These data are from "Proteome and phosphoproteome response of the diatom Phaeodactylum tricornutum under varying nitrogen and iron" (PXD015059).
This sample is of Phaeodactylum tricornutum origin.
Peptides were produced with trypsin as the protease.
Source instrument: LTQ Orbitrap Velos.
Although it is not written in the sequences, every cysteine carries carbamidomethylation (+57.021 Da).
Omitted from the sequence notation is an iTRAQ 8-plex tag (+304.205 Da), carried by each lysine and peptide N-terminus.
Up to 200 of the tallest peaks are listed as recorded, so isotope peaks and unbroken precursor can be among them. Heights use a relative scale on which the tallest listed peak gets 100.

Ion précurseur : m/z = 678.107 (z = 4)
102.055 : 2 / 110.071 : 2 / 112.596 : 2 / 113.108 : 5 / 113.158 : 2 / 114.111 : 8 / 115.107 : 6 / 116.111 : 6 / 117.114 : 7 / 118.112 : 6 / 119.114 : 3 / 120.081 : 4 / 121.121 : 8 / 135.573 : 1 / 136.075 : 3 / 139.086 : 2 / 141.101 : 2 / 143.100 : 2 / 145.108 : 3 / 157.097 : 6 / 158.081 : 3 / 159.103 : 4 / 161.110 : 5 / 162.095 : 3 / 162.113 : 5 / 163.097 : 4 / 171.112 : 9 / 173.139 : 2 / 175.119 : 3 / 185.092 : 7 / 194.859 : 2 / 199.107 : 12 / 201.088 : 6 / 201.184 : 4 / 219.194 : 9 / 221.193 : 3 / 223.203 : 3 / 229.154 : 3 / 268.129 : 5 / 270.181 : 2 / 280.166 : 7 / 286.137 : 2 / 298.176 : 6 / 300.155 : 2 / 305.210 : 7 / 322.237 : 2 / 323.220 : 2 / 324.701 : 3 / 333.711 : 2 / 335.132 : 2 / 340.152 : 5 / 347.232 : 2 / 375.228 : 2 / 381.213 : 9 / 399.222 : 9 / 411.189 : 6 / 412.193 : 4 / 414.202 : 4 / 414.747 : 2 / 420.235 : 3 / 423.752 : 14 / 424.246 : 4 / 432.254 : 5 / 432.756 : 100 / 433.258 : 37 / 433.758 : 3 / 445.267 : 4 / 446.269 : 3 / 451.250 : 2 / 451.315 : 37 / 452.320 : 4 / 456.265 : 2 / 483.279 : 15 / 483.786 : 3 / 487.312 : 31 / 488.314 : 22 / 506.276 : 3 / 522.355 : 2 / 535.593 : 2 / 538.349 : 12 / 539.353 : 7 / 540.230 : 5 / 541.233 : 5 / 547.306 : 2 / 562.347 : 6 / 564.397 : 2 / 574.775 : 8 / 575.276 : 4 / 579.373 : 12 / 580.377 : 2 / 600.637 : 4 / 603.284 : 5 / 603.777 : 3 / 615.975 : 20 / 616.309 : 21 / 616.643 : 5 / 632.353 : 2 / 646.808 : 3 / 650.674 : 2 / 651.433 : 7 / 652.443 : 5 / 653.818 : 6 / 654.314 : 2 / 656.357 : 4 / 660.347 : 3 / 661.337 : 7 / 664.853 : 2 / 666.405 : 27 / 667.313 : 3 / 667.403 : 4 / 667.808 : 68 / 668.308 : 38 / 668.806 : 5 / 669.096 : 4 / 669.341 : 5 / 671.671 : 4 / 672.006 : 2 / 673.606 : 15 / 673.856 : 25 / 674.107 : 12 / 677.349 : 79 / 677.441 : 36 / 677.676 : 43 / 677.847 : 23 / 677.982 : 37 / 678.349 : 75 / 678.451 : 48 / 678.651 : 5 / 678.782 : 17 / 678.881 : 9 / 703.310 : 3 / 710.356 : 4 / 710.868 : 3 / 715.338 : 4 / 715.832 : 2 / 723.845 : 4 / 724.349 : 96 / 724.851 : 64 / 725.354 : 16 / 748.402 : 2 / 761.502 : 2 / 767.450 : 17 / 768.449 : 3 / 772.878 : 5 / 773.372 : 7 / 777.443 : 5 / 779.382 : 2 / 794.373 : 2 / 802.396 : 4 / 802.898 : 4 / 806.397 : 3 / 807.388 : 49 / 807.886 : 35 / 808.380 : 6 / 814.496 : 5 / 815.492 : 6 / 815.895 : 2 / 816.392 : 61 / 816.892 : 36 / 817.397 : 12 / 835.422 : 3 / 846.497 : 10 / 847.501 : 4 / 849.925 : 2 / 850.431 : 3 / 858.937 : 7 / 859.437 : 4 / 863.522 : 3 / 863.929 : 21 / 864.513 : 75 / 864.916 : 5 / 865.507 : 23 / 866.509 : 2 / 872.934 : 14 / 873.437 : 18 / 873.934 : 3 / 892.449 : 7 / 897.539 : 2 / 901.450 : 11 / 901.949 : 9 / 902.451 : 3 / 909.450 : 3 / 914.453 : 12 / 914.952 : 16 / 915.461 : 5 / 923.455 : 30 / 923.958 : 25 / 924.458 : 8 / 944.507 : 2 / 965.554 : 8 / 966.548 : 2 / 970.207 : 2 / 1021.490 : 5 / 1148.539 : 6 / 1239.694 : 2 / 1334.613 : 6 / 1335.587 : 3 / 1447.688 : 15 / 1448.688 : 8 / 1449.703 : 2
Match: DRDDLNDGELPSLTPTSQK
Chance of being right: 99%
Modifications: only the fixed ones
Chemical formula: C100[13C]14H189N31[15N]2O42
Bonds covered: 14 of 18
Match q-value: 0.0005
Protein's organism: Phaeodactylum tricornutum
Neutral mass: 2708.399 Da
Residues the ladder does not order: R2-D4, L5-D7
Annotated peaks:
451.315  y1
579.373  y2
666.405  y3
333.711  y3++
767.450  y4
864.513  y5
432.756  y5++
965.554  y6
483.279  y6++
420.235  b1
806.397  b4
1148.539  b7
574.775  b7++
603.284  b8++
1334.613  b9
667.808  b9++
1447.688  b10
724.349  b10++
772.878  b11++
816.392  b12++
872.934  b13++
923.455  b14++
562.347  y2-NH3
324.701  y3-H2O++
375.228  y4-H2O++
846.497  y5-H2O
423.752  y5-H2O++
424.246  y5-NH3++
901.450  b5-H2O
715.338  b10-H2O++
807.388  b12-H2O++
863.929  b13-H2O++
914.453  b14-H2O++
914.952  b14-NH3++
673.606  prec-H2O++++
673.856  prec-NH3++++
157.097  int. PS-CO
171.112  int. TP-CO
185.092  int. PS
199.107  int. TP
268.129  int. PTS-H2O
280.166  int. LPS-H2O
286.137  int. PTS
298.176  int. LPS
300.155  int. GEL
399.222  int. PSLT
102.055  imm E
305.210  intact tag
113.108  reporter
114.111  reporter
115.107  reporter
116.111  reporter
117.114  reporter
118.112  reporter
119.114  reporter
121.121  reporter
433.258  y5++ iso1
433.758  y5++ iso2
452.320  y1 iso1
575.276  b7++ iso1
580.377  y2 iso1
667.403  y3 iso1
668.308  b9++ iso1
668.806  b9++ iso2
674.107  prec-NH3++++ iso1
724.851  b10++ iso1
725.354  b10++ iso2
768.449  y4 iso1
807.886  b12-H2O++ iso1
816.892  b12++ iso1
817.397  b12++ iso2
847.501  y5-H2O iso1
873.437  b13++ iso1
873.934  b13++ iso2
902.451  b5-H2O iso1
915.461  b14-NH3++ iso1
923.958  b14++ iso1
924.458  b14++ iso2
1448.688  b10 iso1
1449.703  b10 iso2